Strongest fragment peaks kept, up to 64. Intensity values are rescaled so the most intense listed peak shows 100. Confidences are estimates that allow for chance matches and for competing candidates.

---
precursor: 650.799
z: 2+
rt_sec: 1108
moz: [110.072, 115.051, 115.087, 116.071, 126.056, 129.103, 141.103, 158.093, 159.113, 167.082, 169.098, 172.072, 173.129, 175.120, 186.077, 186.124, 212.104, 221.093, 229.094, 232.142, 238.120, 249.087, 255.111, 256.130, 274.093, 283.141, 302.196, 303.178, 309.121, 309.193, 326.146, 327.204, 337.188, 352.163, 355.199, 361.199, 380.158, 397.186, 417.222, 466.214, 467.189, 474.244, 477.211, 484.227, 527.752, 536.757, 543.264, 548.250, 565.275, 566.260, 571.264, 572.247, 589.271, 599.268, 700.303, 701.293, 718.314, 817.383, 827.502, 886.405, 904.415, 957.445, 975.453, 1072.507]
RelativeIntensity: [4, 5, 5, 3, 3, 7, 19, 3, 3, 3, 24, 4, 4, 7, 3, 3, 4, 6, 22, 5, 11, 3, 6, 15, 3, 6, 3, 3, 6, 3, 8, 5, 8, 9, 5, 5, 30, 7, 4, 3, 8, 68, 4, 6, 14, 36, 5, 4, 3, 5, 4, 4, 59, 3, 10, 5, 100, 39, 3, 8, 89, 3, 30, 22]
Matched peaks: 175.120 = y1 +R | 232.142 = y2 +G | 303.178 = y3 +A | 417.222 = y4 +N | 474.244 = y5 +G | 589.271 = y6 +N(+0.98) | 718.314 = y7 +E | 817.383 = y8 +V | 904.415 = y9 +S | 975.453 = y10 +A | 1072.507 = y11 +P | 536.757 = y11++ | 115.051 = b2 +GG | 229.094 = b3 +N | 326.146 = b4 +P | 397.186 = b5 +A | 158.093 = y1-NH3 | 572.247 = y6-NH3 | 700.303 = y7-H2O | 701.293 = y7-NH3 | 886.405 = y9-H2O | 957.445 = y10-H2O | 527.752 = y11-H2O++ | 309.121 = b4-NH3 | 380.158 = b5-NH3 | 467.189 = b6-NH3 | 565.275 = b7-H2O | 566.260 = b7-NH3 | 141.103 = int PA-CO | 169.098 = int PA | 172.072 = int GN | 212.104 = int NP | 238.120 = int PAS-H2O | 256.130 = int PAS | 283.141 = int NPA | 355.199 = int PASV | 599.268 = int PASVEN(+0.98)
Peptide candidates:
1. GGNPASVEN(+0.98)GNAGR	99%
Mods: deamidation on N9
Intensity explained: 85%
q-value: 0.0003
Neutral mass: 1299.583 Da
Order taken from the database: none

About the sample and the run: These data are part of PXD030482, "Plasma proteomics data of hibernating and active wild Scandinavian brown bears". Source species: Ursus arctos arctos. The sample: material: blood plasma (EDTA); extract: 50K MWCO filter permeate. The peptides result from digestion with trypsin. The spectra come from Q Exactive HF, and fragmentation was by HCD.